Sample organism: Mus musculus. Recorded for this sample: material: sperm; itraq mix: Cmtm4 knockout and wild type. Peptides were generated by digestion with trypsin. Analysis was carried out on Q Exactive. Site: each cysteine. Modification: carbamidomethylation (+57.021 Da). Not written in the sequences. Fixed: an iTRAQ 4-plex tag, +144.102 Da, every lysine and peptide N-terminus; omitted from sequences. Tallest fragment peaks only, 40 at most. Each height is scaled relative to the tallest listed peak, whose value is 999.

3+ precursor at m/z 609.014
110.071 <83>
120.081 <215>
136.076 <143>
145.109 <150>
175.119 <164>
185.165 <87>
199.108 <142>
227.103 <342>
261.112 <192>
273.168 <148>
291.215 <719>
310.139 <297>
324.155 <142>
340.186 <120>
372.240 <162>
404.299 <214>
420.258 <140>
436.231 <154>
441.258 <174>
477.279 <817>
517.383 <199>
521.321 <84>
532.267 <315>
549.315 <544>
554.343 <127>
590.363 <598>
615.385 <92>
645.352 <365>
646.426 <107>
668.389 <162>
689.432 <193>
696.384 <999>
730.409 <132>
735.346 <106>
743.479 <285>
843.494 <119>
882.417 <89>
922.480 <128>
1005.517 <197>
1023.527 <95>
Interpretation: QYLFPETLVIGEK (near certain)
Monoisotopic mass: 1824.0277 Da; Precursor neutral mass: 1824.020 Da; Residues the ladder does not order: P5-E6
Peaks accounted for: 120.081: immonium F; 136.076: immonium Y; 145.109: tag ion; 199.108: internal PE-CO; 227.103: internal PE; 273.168: b1; 291.215: y1; 420.258: y2; 436.231: b2; 477.279: y3; 521.321: a3; 549.315: b3; 590.363: y4; 668.389: a4; 689.432: y5; 696.384: b4; 922.480: b6; 1005.517: b7-H2O; 1023.527: b7